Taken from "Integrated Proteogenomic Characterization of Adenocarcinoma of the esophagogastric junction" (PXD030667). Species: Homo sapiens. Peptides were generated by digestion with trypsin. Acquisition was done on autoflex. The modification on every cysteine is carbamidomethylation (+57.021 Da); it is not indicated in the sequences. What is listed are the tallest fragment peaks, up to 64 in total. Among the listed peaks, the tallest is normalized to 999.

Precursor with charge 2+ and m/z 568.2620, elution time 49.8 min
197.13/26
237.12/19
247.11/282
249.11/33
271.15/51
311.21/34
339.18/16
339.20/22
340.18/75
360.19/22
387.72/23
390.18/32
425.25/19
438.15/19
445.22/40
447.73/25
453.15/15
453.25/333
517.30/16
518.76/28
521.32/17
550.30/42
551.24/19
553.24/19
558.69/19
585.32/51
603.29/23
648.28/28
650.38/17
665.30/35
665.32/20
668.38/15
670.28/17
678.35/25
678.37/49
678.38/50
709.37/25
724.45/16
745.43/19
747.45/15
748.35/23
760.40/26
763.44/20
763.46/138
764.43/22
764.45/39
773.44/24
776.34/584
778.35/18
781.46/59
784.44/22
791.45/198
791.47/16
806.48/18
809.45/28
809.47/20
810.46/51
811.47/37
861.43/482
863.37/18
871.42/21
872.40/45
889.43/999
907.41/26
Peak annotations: {"247.11": "y2+ +PM", "360.19": "y3+ +I", "585.32": "y5+ +PQ", "271.15": "b2+ +RN", "438.15": "b3+ +S[Phospho]", "551.24": "b4+ +L", "648.28": "b5+ +P", "776.34": "b6+ +Q", "889.43": "b7+ +I", "445.22": "b7++", "453.25": "b4-H3PO4+", "550.30": "b5-H3PO4+", "678.37": "b6-H3PO4+", "791.45": "b7-H3PO4+", "871.42": "b7-H2O+", "872.40": "b7-NH3+", "861.43": "a7+", "339.20": "int(LPQ)"}
ID: RNS[Phospho]LPQIPM, 99%
Modified residues: phosphorylation on S3
Formula: C45H79N14O16PS
Monoisotopic mass: 1134.5257 Da
Error: -14.3 ppm
Bond coverage: 6 of 8
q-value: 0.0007
From protein: Protein-tyrosine kinase 2-beta (PTK2B, Q14289)
Taxon: Homo sapiens
Neutral mass: 1134.509 Da
Order not shown by the fragments: R1-N2, P8-M9